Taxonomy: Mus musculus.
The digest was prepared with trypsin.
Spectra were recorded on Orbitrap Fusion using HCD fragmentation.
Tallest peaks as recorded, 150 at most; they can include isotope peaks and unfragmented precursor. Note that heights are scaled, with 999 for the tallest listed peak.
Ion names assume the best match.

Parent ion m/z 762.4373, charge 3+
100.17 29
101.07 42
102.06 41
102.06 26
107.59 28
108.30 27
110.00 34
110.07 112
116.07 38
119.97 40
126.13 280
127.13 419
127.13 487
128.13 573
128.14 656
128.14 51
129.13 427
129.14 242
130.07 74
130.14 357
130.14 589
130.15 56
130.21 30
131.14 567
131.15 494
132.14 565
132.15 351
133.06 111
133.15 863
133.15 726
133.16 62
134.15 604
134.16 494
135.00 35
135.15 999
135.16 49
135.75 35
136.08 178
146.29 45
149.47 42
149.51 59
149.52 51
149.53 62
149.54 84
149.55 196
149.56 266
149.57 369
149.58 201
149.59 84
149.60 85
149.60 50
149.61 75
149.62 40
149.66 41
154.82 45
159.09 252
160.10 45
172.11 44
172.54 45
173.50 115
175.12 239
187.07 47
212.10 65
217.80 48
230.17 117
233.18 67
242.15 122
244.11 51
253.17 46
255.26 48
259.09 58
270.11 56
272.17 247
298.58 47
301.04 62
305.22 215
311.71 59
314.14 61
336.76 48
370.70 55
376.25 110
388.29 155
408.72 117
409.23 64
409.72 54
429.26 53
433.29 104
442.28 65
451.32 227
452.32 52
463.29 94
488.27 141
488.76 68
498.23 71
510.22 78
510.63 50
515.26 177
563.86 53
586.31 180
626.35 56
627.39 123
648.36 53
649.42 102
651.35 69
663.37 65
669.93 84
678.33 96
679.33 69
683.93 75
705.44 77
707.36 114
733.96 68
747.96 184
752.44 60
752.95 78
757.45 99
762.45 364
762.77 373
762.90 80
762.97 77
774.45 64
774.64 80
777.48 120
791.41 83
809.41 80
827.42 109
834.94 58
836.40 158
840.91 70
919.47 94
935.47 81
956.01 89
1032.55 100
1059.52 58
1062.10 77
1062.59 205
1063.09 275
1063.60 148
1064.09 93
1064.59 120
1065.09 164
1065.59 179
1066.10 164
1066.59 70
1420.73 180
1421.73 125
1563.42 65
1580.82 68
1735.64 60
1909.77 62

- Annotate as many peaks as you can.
  175.12 [y1 +R], 515.26 [y4 +PNE], 678.33 [y5 +Y], 791.41 [y6 +I], 919.47 [y7 +Q], 1032.55 [y8 +L], 1420.73 [y11 +PYQ], 376.25 [b1 +[+304.2071]-A], 433.29 [b3++ +GK[+304.2071]], 627.39 [b6++ +PYQ], 683.93 [b7++ +L], 747.96 [b8++ +Q], 498.23 [y4-NH3], 101.07 [imm(Q)], 102.06 [imm(E)], 136.08 [imm(Y)], 305.22 [whole tag], 126.13 [tag reporter], 127.13 [tag reporter], 127.13 [tag reporter], 128.13 [tag reporter], 128.14 [tag reporter], 128.14 [tag reporter], 129.13 [tag reporter], 129.14 [tag reporter], 130.14 [tag reporter], 130.14 [tag reporter], 130.15 [tag reporter], 131.14 [tag reporter], 131.15 [tag reporter], 132.14 [tag reporter], 132.15 [tag reporter], 133.15 [tag reporter], 133.15 [tag reporter], 133.16 [tag reporter], 134.15 [tag reporter], 134.16 [tag reporter], 135.15 [tag reporter], 135.16 [tag reporter], 679.33 [y5 iso1], 1421.73 [y11 iso1]

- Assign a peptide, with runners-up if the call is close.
  * [+304.2071]-AGK[+304.2071]PYQLQIYPNER, probability 99%

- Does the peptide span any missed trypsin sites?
  No missed cleavages.

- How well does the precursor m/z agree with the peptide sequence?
  m/z (calc) = 762.4348; error = +3.3 ppm.

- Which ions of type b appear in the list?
  b1, b3, b6, b7 and b8.

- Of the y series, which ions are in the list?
  y1, y4, y5, y6, y7, y8 and y11.